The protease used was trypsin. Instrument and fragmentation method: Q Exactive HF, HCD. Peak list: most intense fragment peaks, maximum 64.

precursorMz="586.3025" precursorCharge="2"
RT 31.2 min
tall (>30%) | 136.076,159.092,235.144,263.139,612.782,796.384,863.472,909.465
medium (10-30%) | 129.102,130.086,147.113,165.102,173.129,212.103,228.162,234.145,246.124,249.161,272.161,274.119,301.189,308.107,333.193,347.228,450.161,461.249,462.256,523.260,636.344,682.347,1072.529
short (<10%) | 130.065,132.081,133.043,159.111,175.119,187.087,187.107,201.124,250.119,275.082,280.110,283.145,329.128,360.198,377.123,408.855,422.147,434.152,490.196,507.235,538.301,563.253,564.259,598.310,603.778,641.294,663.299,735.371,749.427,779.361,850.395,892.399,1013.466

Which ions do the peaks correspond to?
136.08 is Y immonium; 235.14 is a2; 909.47 is y8; 796.38 is y7; 263.14 is b2; 682.35 is y6; 129.10 is y1-H2O; 147.11 is y1; 450.16 is int(NGYD); 462.26 is y4; 1072.53 is y9; 347.23 is y3; 130.09 is y1-NH3; 173.13 is int(IS-CO); 234.15 is y2; 779.36 is y7-NH3; 201.12 is int(IS)

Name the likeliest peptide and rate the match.
#1 VYINGYDISK | 0.99

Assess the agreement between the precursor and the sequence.
The m/z should be 586.3033 in theory, so the error is -1.4 ppm.

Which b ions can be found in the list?
b2.

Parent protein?
ATP binding cassette subfamily A member 16 (ABCA16, F6Z1P2), residues 573 to 582; the same sequence is also encoded elsewhere (other genes: 1).

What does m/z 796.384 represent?
Assignment for m/z 796.384: y7, i.e. the last 7 residues (NGYDISK), charge 1+.